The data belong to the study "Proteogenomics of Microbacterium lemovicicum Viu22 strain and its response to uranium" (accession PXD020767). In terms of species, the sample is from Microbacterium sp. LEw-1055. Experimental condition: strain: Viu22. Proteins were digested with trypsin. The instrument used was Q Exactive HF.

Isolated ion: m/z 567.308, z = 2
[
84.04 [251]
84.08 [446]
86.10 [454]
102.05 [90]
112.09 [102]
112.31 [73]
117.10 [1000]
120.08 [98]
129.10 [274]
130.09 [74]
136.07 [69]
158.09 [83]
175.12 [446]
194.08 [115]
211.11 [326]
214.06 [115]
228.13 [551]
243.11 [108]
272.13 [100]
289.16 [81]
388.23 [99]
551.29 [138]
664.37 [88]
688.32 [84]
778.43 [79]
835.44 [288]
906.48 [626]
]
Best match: VQAGNLYVNR (high)
Mods: none
Calculated mass: 1132.5989 Da
Bond coverage: 8 of 9
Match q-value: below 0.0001
Fragment annotation:
immonium Q-NH3: 84.04
immonium L/I: 86.10
immonium R-NH3: 112.09
immonium Y: 136.07
y1-NH3: 158.09
y1: 175.12
b2-NH3: 211.11
b2: 228.13
int AGN: 243.11
y2-NH3: 272.13
y2: 289.16
y3: 388.23
y4: 551.29
y5: 664.37
y6: 778.43
y7: 835.44
y8: 906.48